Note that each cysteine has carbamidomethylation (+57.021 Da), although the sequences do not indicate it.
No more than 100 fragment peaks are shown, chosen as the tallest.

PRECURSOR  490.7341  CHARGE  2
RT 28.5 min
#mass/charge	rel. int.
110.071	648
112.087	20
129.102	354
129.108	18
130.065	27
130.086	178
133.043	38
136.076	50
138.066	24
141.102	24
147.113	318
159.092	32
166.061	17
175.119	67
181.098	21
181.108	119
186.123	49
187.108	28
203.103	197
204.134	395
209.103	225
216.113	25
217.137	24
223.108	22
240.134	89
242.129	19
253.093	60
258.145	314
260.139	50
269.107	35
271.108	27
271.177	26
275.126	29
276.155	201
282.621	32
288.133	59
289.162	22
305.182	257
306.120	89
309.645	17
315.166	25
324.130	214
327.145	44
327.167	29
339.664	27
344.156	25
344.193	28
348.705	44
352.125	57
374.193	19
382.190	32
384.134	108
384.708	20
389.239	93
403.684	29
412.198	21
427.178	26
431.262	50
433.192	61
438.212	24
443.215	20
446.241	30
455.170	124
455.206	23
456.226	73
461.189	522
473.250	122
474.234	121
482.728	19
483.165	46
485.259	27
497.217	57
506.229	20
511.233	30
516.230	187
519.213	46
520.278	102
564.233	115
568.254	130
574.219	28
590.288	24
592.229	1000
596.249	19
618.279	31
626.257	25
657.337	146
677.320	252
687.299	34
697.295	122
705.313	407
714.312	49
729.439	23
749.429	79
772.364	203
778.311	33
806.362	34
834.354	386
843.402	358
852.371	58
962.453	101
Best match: HADHMIEK - almost certain, 99%
Chemical formula: C41H65N13O13S
Monoisotopic mass: 979.4546 Da
Precursor mass error: -0.9 ppm
Bond coverage: 7 of 7
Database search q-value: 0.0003
Precursor neutral mass: 979.454 Da
Residues whose order the peaks leave open: none
Peak assignments:
110.071: imm(H)
129.102: y1-H2O
130.086: y1-NH3
147.113: y1
181.108: a2
209.103: b2
253.093: DH internal
258.145: y2-H2O
269.107: HM internal
276.155: y2
306.120: b3-H2O
324.130: b3
344.156: b6-H2O(2+)
382.190: HMI internal
384.134: DHM internal
389.239: y3
433.192: a4
455.170: ADHM internal
461.189: b4
497.217: DHMI internal
511.233: HMIE internal
520.278: y4
564.233: a5
574.219: b5-H2O
592.229: b5
657.337: y5
677.320: a6
687.299: b6-H2O
705.313: b6
772.364: y6
806.362: a7
834.354: b7
843.402: y7

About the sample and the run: Proteolysis was carried out with trypsin. Data acquired on Orbitrap Exploris 480.